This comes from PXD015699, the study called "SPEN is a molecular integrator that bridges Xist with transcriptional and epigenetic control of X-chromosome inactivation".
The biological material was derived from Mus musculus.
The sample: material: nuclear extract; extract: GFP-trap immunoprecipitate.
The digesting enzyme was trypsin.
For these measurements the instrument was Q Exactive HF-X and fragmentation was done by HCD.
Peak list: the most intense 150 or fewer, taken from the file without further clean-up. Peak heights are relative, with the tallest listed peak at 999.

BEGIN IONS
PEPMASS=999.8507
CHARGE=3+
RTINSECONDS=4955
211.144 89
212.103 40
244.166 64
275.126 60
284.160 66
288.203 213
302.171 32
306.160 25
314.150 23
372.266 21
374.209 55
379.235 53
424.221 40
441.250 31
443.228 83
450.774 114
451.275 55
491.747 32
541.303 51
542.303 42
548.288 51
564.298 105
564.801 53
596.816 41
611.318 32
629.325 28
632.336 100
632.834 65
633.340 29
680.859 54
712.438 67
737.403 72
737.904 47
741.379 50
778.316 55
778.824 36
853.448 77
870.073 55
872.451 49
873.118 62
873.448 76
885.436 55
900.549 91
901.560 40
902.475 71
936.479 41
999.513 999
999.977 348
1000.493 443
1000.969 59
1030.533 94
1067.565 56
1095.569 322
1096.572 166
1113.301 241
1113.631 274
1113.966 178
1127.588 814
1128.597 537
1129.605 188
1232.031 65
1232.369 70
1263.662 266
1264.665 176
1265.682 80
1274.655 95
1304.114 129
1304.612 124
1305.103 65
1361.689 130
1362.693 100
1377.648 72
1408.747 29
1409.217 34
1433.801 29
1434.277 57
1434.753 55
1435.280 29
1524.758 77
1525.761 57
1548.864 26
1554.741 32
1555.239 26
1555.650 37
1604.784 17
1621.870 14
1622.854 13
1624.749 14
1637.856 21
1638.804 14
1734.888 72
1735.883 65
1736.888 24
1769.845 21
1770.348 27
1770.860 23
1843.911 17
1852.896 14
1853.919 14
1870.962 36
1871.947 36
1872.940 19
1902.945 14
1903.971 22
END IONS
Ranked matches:
- HHPQQLSGPLPAPLYSFPGASCPVLDLR	firm
Modified residues: none
Matched intensity: 48%
Bond coverage: 16 of 27
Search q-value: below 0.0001
Species: Mus musculus
Observed mass: 2996.530 Da
Assigned peaks: y2 +LR (288.203); y6 (712.438); y8 +SC (902.475); y10 +GA (1030.533); y11 +P (1127.588); y11^2+ (564.298); y12 +F (1274.655); y13 +S (1361.689); y14 +Y (1524.758); y16 +PL (1734.888); b2 +HH (275.126); b6 (741.379); b8 +SG (885.436); b9^2+ +P (491.747); b10 +L (1095.569); b10^2+ (548.288); b11^2+ +P (596.816); b12 +A (1263.662); b12^2+ (632.336); b13^2+ +P (680.859); b14^2+ +L (737.403); b17 +YSF (1870.962); y12-NH3^2+ (629.325); b16-H2O^2+ (853.448); int PL (211.144); int PLY (374.209); int PLPA (379.235); int PQQLSG (611.318); y11^2+ iso1 (564.801); b12^2+ iso1 (632.834); b12^2+ iso2 (633.340); b14^2+ iso1 (737.904); b10 iso1 (1096.572); y11 iso1 (1128.597); y11 iso2 (1129.605); b12 iso1 (1264.665); y13 iso1 (1362.693); y14 iso1 (1525.761); y16 iso1 (1735.883); y16 iso2 (1736.888)